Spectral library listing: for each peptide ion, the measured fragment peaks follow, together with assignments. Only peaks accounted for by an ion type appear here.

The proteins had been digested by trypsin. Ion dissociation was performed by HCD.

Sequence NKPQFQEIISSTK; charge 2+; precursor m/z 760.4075
129.102	100	y1-H2O
130.086	8	y1-NH3
147.113	14	y1
226.119	47	b2-NH3
243.143	9	b2
248.160	7	y2
335.191	8	y3
363.186	13	b6-H2O++
422.228	14	y4
535.305	7	y5
639.344	17	y11++
648.389	6	y6
905.477	8	y8
1052.560	21	y9
1277.674	45	y11
Est. probability: 99%